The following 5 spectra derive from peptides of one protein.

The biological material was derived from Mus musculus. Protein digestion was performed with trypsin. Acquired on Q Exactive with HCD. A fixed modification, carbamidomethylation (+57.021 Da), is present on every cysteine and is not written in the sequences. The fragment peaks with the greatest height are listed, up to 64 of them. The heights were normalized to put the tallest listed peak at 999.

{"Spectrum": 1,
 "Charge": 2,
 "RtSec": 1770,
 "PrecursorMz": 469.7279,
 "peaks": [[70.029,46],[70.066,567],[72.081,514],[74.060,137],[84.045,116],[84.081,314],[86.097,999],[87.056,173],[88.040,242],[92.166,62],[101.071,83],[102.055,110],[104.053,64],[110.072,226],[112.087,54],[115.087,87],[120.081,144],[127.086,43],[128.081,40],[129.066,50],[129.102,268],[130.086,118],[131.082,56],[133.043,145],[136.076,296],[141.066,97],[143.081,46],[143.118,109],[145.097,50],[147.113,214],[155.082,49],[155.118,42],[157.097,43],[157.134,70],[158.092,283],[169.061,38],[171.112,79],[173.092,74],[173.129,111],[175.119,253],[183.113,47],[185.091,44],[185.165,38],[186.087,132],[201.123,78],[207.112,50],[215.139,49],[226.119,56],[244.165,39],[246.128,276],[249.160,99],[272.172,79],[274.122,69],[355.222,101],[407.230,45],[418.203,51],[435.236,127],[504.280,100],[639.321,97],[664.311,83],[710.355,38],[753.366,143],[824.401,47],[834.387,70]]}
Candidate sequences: {"NANGFPYR": 0.99}
Fragment assignments:
70.066 → immonium P
87.056 → a1+
112.087 → immonium R-NH3
120.081 → immonium F
136.076 → immonium Y
158.092 → a2+
169.061 → b2-NH3+
175.119 → y1+
186.087 → b2+
418.203 → y3-NH3+
435.236 → y3+
639.321 → y5+
753.366 → y6+
824.401 → y7+

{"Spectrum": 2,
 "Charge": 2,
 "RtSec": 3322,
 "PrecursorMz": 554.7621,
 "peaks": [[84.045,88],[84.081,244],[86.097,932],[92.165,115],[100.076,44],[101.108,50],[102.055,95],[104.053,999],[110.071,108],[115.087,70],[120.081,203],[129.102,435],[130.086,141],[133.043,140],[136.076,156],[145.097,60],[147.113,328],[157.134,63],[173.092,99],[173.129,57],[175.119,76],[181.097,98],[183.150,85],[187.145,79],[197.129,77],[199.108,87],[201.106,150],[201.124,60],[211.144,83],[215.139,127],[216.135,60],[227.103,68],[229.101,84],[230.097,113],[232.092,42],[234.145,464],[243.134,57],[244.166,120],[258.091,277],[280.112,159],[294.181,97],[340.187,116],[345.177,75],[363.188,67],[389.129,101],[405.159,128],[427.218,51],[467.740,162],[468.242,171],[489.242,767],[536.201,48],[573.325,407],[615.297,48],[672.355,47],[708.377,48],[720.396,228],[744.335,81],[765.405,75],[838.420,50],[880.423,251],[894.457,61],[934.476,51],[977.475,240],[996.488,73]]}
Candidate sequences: {"MPCFPIESK": 0.99}
Fragment assignments:
84.045 → immonium E-H2O
84.081 → immonium K-NH3
86.097 → immonium L/I
101.108 → immonium K
102.055 → immonium E
104.053 → immonium M
120.081 → immonium F
129.102 → y1-H2O+
130.086 → y1-NH3+
133.043 → immonium C(cam)
147.113 → y1+
183.150 → internal-PI-CO
201.106 → a2+
211.144 → internal-PI
215.139 → internal-IE-CO
216.135 → y2-H2O+
229.101 → b2+
230.097 → internal-PC-CO
234.145 → y2+
243.134 → internal-IE
258.091 → internal-PC
340.187 → internal-PIE
345.177 → y3-H2O+
363.188 → y3+
389.129 → b3+
405.159 → internal-PCF
427.218 → internal-PIES
489.242 → y8++
536.201 → b4+
573.325 → y5+
615.297 → internal-PCFPI
720.396 → y6+
744.335 → internal-PCFPIE
880.423 → y7+
977.475 → y8+

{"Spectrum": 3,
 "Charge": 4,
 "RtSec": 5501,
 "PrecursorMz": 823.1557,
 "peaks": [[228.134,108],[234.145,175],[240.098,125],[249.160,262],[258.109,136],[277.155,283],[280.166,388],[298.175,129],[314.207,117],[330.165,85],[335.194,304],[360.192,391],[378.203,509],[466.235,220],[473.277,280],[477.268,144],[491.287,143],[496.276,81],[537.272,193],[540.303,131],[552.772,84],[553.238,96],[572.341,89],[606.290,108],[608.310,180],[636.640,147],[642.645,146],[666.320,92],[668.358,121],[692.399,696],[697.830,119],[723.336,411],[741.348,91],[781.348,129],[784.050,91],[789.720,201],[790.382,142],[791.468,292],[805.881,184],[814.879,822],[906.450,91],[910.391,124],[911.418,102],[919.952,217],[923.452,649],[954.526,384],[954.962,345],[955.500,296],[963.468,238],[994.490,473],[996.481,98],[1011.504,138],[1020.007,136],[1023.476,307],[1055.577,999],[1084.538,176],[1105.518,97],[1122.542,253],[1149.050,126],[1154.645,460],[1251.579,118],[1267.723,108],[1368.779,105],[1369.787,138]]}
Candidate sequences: {"GQEHTIDELKQDSFPISLEQAVTDAAMTSK": 0.99}
Fragment assignments:
234.145 → y2+
240.098 → internal-QE-H2O
258.109 → internal-QE
280.166 → internal-PIS-H2O
298.175 → internal-PIS
314.207 → internal-ISL
330.165 → internal-TID
335.194 → y3+
466.235 → y4+
537.272 → y5+
540.303 → internal-PISLE
552.772 → y11-H2O++
553.238 → b5+
608.310 → y6+
642.645 → b17+++
666.320 → b6+
668.358 → internal-PISLEQ
697.830 → b12++
723.336 → y7+
741.348 → b13++
781.348 → b7+
789.720 → b21+++
805.881 → b14-H2O++
814.879 → b14++
910.391 → b8+
919.952 → b16++
923.452 → y9+
954.962 → b17-NH3++
963.468 → b17++
994.490 → y10+
1011.504 → b18-NH3++
1020.007 → b18++
1023.476 → b9+
1084.538 → b19++
1105.518 → y11-NH3+
1122.542 → y11+
1251.579 → y12+
Looks chimeric with: LYTLVTYVPVTTFK (2+), giving b2+ 277.155, b3+ 378.203, b4+ 491.287, y4+ 496.276, y6+ 692.399, y7+ 791.468, y8+ 954.526, y9+ 1055.577, y10+ 1154.645, y11+ 1267.723, y12+ 1368.779

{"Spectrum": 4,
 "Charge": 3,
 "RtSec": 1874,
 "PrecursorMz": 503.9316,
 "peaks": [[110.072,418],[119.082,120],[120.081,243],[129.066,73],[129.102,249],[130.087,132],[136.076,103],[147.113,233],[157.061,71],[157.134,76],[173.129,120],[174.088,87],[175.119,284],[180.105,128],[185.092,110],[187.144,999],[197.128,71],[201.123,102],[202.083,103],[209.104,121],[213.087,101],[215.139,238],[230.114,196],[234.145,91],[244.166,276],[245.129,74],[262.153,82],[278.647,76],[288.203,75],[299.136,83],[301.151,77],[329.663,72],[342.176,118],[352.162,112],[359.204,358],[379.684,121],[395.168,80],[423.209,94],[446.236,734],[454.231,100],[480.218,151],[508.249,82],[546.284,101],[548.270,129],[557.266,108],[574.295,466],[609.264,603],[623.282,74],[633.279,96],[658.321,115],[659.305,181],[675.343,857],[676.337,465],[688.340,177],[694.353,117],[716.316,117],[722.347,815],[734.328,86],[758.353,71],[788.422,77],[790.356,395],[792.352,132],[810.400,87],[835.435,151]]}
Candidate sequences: {"VDHGAEIITQSPSR": 0.99}
Fragment assignments:
110.072 → immonium H
129.066 → internal-GA
175.119 → y1+
180.105 → y3++
185.092 → internal-SP
187.144 → internal-IT-CO
197.128 → internal-IT-H2O
215.139 → internal-IT
230.114 → internal-TQ
262.153 → y2+
278.647 → y5-H2O++
329.663 → y6-NH3++
342.176 → y3-NH3+
352.162 → b3+
359.204 → y3+
395.168 → internal-HGAE
446.236 → y4+
480.218 → b5+
557.266 → y5-NH3+
574.295 → y5+
609.264 → b6+
658.321 → y6-NH3+
675.343 → y6+
694.353 → a7+
722.347 → b7+
788.422 → y7+
835.435 → b8+

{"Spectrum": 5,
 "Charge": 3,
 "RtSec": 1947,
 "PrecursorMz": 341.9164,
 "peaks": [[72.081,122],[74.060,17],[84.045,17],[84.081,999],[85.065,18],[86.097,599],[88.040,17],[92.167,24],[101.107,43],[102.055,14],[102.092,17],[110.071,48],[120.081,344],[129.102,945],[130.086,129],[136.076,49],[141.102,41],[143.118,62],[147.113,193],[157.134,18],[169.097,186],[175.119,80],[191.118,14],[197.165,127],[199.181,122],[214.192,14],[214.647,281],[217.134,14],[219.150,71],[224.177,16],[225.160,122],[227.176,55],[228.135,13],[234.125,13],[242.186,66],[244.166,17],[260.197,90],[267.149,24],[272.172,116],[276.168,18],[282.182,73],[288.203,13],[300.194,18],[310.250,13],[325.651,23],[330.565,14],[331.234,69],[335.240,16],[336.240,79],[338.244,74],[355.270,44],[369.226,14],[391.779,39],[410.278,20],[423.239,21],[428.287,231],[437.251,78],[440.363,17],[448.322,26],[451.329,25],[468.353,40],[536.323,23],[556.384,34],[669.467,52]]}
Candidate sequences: {"KLILKPAIK": 0.99}
Fragment assignments:
74.060 → y1++
84.081 → immonium K-NH3
86.097 → immonium L/I
101.107 → a1+
129.102 → y1-H2O+
130.086 → y1-NH3+
147.113 → y1+
214.192 → a2+
214.647 → y4++
224.177 → b2-H2O+
225.160 → b2-NH3+
242.186 → b2+
260.197 → y2+
282.182 → internal-PAI
331.234 → y3+
335.240 → y6++
336.240 → prec-NH3+++
338.244 → b3-NH3+
355.270 → b3+
391.779 → y7++
410.278 → y4-H2O+
428.287 → y4+
440.363 → a4+
448.322 → y8++
451.329 → b4-NH3+
468.353 → b4+
556.384 → y5+
669.467 → y6+

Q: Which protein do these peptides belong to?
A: Microtubule-associated protein 2 (Map2, P20357).